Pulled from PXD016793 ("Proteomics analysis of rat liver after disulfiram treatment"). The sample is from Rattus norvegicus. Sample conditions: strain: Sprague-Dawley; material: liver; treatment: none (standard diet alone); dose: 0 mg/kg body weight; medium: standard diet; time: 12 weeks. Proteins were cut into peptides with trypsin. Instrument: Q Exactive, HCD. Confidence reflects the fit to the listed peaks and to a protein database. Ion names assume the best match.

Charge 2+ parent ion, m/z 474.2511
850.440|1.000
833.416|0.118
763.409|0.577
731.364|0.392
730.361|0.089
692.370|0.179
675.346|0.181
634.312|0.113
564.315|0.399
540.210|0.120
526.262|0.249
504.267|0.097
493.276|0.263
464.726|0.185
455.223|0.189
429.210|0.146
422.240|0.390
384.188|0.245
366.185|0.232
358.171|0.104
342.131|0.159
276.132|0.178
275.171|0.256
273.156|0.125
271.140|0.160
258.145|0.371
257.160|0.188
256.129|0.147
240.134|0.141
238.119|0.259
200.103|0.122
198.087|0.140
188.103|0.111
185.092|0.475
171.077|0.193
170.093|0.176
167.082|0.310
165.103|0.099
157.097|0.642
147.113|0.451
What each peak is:
147.113 → y(1)
275.171 → y(2)
422.240 → y(3)
493.276 → y(4)
564.315 → y(5)
692.370 → y(6)
763.409 → y(7)
850.440 → y(8)
185.092 → b(2)
256.129 → b(3)
384.188 → b(4)
455.223 → b(5)
526.262 → b(6)
257.160 → y(2)-H2O
258.145 → y(2)-NH3
675.346 → y(6)-NH3
833.416 → y(8)-NH3
167.082 → b(2)-H2O
238.119 → b(3)-H2O
157.097 → a(2)
200.103 → int(AQ)
271.140 → int(AQA)
358.171 → int(SAQA)
Candidates: {"PSAQAAFQK": "99%"}
Molecular formula: C42H66N12O13
Calculated monoisotopic mass: 946.4872 Da
Cleavages seen: 8 of 8
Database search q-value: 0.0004
Neutral mass: 946.488 Da
Order taken from the database: none